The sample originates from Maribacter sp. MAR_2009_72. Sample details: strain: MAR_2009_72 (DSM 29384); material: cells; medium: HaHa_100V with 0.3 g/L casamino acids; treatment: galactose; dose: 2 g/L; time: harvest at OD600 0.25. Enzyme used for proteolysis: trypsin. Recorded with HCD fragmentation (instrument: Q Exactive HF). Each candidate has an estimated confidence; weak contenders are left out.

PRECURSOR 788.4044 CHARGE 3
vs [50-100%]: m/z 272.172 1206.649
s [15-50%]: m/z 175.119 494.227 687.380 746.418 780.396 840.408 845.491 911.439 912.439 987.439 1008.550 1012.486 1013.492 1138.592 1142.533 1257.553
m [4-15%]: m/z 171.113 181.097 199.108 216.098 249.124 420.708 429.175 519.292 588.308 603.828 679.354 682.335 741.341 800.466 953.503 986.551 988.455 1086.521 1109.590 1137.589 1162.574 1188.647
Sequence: LPDTNAEVM[Oxidation]VAPTYVNLSSAVR [very strong, 99%]
Theoretical neutral mass: 2362.1839 Da
Bonds covered: 11 of 21
Neutral mass: 2362.191 Da
Residues whose order the peaks leave open: L1-E7, N16-L17, S18-V21
Marked peaks: 171.113 (int(VA)), 175.119 (y1), 181.097 (int(PT-H2O)), 199.108 (int(PT)), 216.098 (int(TN)), 519.292 (y5), 603.828 (y11²⁺), 741.341 (b7), 746.418 (y7), 840.408 (b8), 845.491 (y8), 987.439 (b9), 1008.550 (y9), 1086.521 (b10), 1109.590 (y10), 1188.647 (y11-H2O), 1206.649 (y11)